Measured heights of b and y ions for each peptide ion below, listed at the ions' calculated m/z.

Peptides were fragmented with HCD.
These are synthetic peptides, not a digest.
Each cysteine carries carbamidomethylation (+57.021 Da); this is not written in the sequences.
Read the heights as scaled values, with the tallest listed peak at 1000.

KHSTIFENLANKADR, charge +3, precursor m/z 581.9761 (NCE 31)
[175.1190]=399 "y1"
[245.1426]=32 "y4^2"
[266.1612]=294 "b2"
[284.1661]=145 "b5^2"
[290.1459]=69 "y2"
[302.1641]=156 "y5^2"
[337.6826]=181 "y6^2"
[353.1932]=41 "b3"
[357.7003]=34 "b6^2"
[361.1830]=343 "y3"
[394.2247]=124 "y7^2"
[422.2216]=82 "b7^2"
[451.2462]=208 "y8^2"
[454.2408]=39 "b4"
[479.2431]=275 "b8^2"
[489.2780]=194 "y4"
[515.7675]=107 "y9^2"
[535.7851]=109 "b9^2"
[567.3250]=118 "b5"
[571.3036]=82 "b10^2"
[589.3016]=308 "y10^2"
[603.3209]=707 "y5"
[645.8437]=167 "y11^2"
[674.3580]=861 "y6"
[696.3675]=246 "y12^2"
[714.3933]=64 "b6"
[739.8835]=1000 "y13^2"
[785.4046]=40 "b14^2"
[787.4421]=173 "y7"
[808.4130]=476 "y14^2"
[843.4359]=80 "b7"
[901.4850]=200 "y8"
[957.4789]=167 "b8"
[1030.5276]=112 "y9"
[1070.5629]=23 "b9"
[1141.6000]=24 "b10"
[1177.5961]=126 "y10"
[1255.6429]=10 "b11"
[1290.6801]=26 "y11"
[1391.7278]=20 "y12"

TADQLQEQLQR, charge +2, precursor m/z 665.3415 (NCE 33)
[173.0921]=395 "b2"
[175.1190]=221 "y1"
[288.1190]=216 "b3"
[303.1775]=231 "y2"
[401.2143]=18 "y6^2"
[416.1776]=191 "b4"
[416.2616]=207 "y3"
[457.7563]=14 "y7^2"
[521.7856]=8 "y8^2"
[529.2617]=98 "b5"
[544.3202]=309 "y4"
[614.8177]=7 "y10^2"
[657.3203]=29 "b6"
[673.3628]=596 "y5"
[786.3629]=15 "b7"
[801.4213]=1000 "y6"
[914.5054]=603 "y7"
[1027.5055]=7 "b9"
[1042.5640]=150 "y8"
[1157.5909]=265 "y9"
[1228.6281]=14 "y10"

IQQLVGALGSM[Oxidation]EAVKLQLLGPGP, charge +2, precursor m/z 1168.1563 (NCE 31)
[116.0706]=133 "y1"
[173.0921]=305 "y2"
[242.1499]=509 "b2"
[270.1448]=1000 "y3"
[327.1663]=704 "y4"
[370.2085]=717 "b3"
[440.2504]=166 "y5"
[483.2926]=372 "b4"
[553.3344]=92 "y6"
[582.3610]=239 "b5"
[611.3637]=29 "y12^2"
[639.3824]=29 "b6"
[710.4196]=240 "b7"
[823.5036]=173 "b8"
[880.5251]=36 "b9"
[922.5720]=256 "y9"
[1021.6404]=91 "y10"
[1092.6776]=68 "y11"
[1314.6722]=81 "b13"
[1413.7406]=35 "b14"
[1455.7876]=42 "y14"
[1512.8091]=167 "y15"
[1625.8931]=71 "y16"
[1753.9517]=44 "y18"

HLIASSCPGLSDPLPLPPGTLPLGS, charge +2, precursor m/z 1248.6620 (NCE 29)
[251.1503]=31 "b2"
[276.1554]=17 "y3"
[364.2343]=26 "b3"
[373.2082]=292 "y4"
[435.2714]=32 "b4"
[486.2922]=47 "y5"
[522.3035]=20 "b5"
[609.3355]=14 "b6"
[668.3217]=9 "b13^2"
[724.8638]=3 "b14^2"
[741.4141]=73 "y8"
[769.3661]=79 "b7"
[773.3901]=3 "b15^2"
[829.9322]=2 "b16^2"
[838.4669]=1000 "y9"
[866.4189]=8 "b8"
[878.4586]=3 "b17^2"
[923.4404]=17 "b9"
[951.5510]=8 "y10"
[1036.5244]=65 "b10"
[1048.6038]=61 "y11"
[1123.5564]=34 "b11"
[1238.5834]=146 "b12"
[1258.7406]=18 "y13"
[1335.6361]=9 "b13"
[1448.7202]=106 "b14"
[1545.7729]=10 "b15"
[1658.8571]=130 "b16"
[1727.9578]=4 "y18"
[1755.9098]=3 "b17"

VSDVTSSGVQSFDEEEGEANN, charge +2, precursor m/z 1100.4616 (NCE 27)
[133.0608]=258 "y1"
[247.1037]=1000 "y2"
[302.1347]=613 "b3"
[318.1408]=623 "y3"
[447.1834]=204 "y4"
[502.2508]=425 "b5"
[504.2049]=259 "y5"
[633.2474]=202 "y6"
[733.3363]=221 "b8"
[762.2900]=227 "y7"
[832.4047]=596 "b9"
[960.4633]=187 "b10"
[1240.4601]=192 "y11"

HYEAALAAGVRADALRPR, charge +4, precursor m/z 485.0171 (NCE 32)
[175.1190]=704 "y1"
[272.1717]=250 "y2"
[301.1295]=750 "b2"
[306.7007]=1000 "y5^2"
[414.2060]=236 "b8^2"
[418.2459]=110 "y12^3"
[430.1721]=105 "b3"
[455.9406]=170 "y13^3"
[479.6197]=410 "y14^3"
[503.2987]=745 "y15^3"
[546.3129]=966 "y16^3"
[555.8282]=219 "y10^2"
[572.2463]=243 "b5"
[588.3164]=109 "b17^3"
[591.3467]=492 "y11^2"
[600.6674]=888 "y17^3"
[626.8653]=948 "y12^2"
[663.3335]=453 "b13^2"
[683.4073]=562 "y13^2"
[718.9258]=466 "y14^2"
[754.4444]=854 "y15^2"
[756.3675]=216 "b7"
[818.9657]=278 "y16^2"
[827.4046]=131 "b8"

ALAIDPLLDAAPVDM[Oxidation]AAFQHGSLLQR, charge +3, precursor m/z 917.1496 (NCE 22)
[175.1190]=74 "y1"
[185.1284]=296 "b2"
[256.1656]=426 "b3"
[369.2496]=1000 "b4"
[484.2766]=429 "b5"
[673.3992]=51 "y6"
[694.4134]=92 "b7"
[794.8987]=46 "y14^2"
[807.4974]=111 "b8"
[810.4581]=51 "y7"
[843.4250]=432 "y15^2"
[878.9436]=215 "y16^2"
[914.4622]=351 "y17^2"
[922.5244]=71 "b9"
[971.9756]=292 "y18^2"
[1028.5177]=185 "y19^2"
[1085.0597]=63 "y20^2"
[1085.5851]=65 "y9"
[1133.5861]=813 "y21^2"
[1191.0995]=746 "y22^2"
[1227.6593]=149 "y11"
[1283.1602]=102 "y24^2"

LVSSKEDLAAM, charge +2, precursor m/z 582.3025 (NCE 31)
[150.0583]=1000 "y1"
[213.1598]=561 "b2"
[221.0954]=773 "y2"
[292.1326]=52 "y3"
[300.1918]=39 "b3"
[380.1978]=10 "b7^2"
[436.7398]=40 "b8^2"
[472.2584]=48 "b9^2"
[515.3188]=17 "b5"
[759.3883]=151 "b7"
[777.3811]=49 "y7"
[864.4131]=83 "y8"
[872.4724]=211 "b8"
[943.5095]=393 "b9"
[951.4452]=833 "y9"
[1014.5466]=143 "b10"
[1050.5135]=62 "y10"

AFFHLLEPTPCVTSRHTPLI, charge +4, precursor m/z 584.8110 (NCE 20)
[132.1019]=38 "y1"
[219.1128]=99 "b2"
[245.1860]=16 "y2"
[342.2387]=59 "y3"
[365.2078]=64 "b6^2"
[427.5642]=169 "y11^3"
[429.7291]=366 "b7^2"
[462.7667]=18 "y8^2"
[478.2554]=93 "b8^2"
[493.5977]=629 "y13^3"
[503.2401]=24 "b4"
[528.7793]=194 "b9^2"
[574.3065]=19 "y15^3"
[616.3242]=53 "b5"
[640.8427]=925 "y11^2"
[657.6876]=25 "y17^3"
[691.3665]=92 "y12^2"
[706.7103]=351 "y18^3"
[729.4083]=153 "b6"
[735.7140]=25 "b19^3"
[739.8928]=1000 "y13^2"
[755.7332]=68 "y19^3"
[804.4141]=85 "y14^2"
[858.4509]=335 "b7"
[860.9562]=19 "y15^2"
[1023.5945]=15 "y9"
[1056.5513]=25 "b9"

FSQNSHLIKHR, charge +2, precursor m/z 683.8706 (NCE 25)
[175.1190]=1000 "y1"
[312.1779]=883 "y2"
[440.2728]=669 "y3"
[502.7910]=300 "y8^2"
[553.3569]=574 "y4"
[566.8203]=481 "y9^2"
[610.3364]=320 "y10^2"
[803.4999]=393 "y6"
[814.3842]=432 "b7"
[927.4683]=785 "b8"
[1004.5748]=405 "y8"
[1055.5632]=727 "b9"

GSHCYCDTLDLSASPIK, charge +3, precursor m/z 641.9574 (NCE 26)
[147.1128]=68 "y1"
[357.2496]=163 "y3"
[358.2211]=31 "y7^2"
[383.1258]=27 "b6^2"
[440.6393]=64 "b7^2"
[442.1503]=37 "b4"
[444.2816]=162 "y4"
[472.2766]=27 "y9^2"
[491.1631]=338 "b8^2"
[515.3188]=252 "y5"
[547.7051]=95 "b9^2"
[602.3508]=842 "y6"
[605.2137]=318 "b5"
[605.2186]=318 "b10^2"
[661.7606]=48 "b11^2"
[705.2767]=38 "b12^2"
[715.4349]=406 "y7"
[765.2443]=95 "b6"
[784.3112]=11 "b14^2"
[830.4618]=1000 "y8"
[880.2712]=135 "b7"
[943.5459]=206 "y9"
[981.3189]=342 "b8"
[1044.5935]=43 "y10"
[1094.4030]=52 "b9"
[1159.6205]=29 "y11"
[1209.4299]=188 "b10"

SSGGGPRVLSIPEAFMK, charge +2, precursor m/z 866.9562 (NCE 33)
[147.1128]=415 "y1"
[278.1533]=518 "y2"
[425.2217]=321 "y3"
[496.2588]=164 "y4"
[554.8091]=53 "b12^2"
[654.8489]=75 "b14^2"
[722.3542]=505 "y6"
[811.4421]=53 "b9"
[835.4382]=151 "y7"
[898.4741]=78 "b10"
[1011.5582]=1000 "b11"
[1237.6536]=265 "b13"
[1308.6907]=356 "b14"
[1455.7590]=67 "b15"